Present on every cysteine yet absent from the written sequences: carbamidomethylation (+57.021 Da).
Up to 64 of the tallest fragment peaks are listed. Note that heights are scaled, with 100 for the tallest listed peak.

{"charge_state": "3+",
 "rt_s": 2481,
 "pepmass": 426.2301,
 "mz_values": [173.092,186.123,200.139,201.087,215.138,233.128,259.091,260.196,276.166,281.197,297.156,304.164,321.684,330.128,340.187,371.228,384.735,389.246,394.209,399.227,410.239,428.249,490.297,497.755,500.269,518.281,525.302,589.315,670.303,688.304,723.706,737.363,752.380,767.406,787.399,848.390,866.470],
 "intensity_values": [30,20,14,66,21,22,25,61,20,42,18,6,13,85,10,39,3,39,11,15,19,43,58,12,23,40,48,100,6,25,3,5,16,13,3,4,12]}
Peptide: GKLEPYAEEIK
Match probability: 99%
Modified residues: none | Theoretical neutral mass: 1275.6711 Da | Mass error: -2.0 ppm | Share of listed intensity explained: 68% | Bond coverage: 6 of 10 | Neutral mass: 1275.668 Da
Annotated peaks: 260.196: y2+, 518.281: y4+, 589.315: y5+, 752.380: y6+, 186.123: b2+, 428.249: b4+, 525.302: b5+, 371.228: y3-H2O+, 500.269: y4-H2O+, 281.197: b3-H2O+, 410.239: b4-H2O+, 173.092: AE-CO internal, 201.087: AE internal, 259.091: EE internal, 330.128: AEE internal, 340.187: LEP internal

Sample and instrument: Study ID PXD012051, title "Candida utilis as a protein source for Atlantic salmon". Source organism: Salmo salar. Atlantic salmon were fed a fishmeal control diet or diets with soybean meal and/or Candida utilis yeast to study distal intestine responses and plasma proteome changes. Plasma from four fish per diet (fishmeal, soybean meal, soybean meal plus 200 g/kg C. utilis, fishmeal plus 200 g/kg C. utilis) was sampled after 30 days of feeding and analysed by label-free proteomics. Recorded for this sample: material: blood plasma. The peptides come from proteins digested with trypsin. Recorded on Q Exactive.